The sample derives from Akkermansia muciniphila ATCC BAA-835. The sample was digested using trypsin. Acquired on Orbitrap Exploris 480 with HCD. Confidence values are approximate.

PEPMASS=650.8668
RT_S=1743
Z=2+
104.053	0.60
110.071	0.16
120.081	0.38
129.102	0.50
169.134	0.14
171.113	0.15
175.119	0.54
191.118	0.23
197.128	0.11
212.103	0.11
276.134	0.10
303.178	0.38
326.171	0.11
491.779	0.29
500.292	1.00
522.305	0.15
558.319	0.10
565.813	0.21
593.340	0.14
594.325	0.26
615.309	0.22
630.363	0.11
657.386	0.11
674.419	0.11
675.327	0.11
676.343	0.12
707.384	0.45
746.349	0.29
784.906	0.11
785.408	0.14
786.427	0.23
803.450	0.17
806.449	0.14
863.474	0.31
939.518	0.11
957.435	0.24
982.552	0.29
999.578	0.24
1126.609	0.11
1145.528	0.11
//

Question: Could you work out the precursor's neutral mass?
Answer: 1299.719 Da. Working: subtract the proton mass 1.00728 from the m/z, then multiply by 2.

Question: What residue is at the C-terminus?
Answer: Arginine (R)

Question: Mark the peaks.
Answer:
- immonium M, 104.053
- internal-PV-CO, 169.134
- b2, 171.113
- y1, 175.119
- internal-PV, 197.128
- internal-PVE, 326.171
- y8-NH3++, 491.779
- y8++, 500.292
- y4-NH3, 558.319
- y9++, 565.813
- y10++, 594.325
- y5-NH3, 657.386
- y5, 674.419
- y6-NH3, 786.427
- y6, 803.450
- y8-NH3, 982.552
- y8, 999.578
- b10, 1126.609

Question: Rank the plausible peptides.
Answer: IGMPVEVIMRR
Assignment confidence: confident
Probably co-isolated: LTREDMPNMGVNAFTVR [z=3] - y4 522.305, y5 593.340, b5 615.309, y6 707.384, b6 746.349, y7 806.449, y8 863.474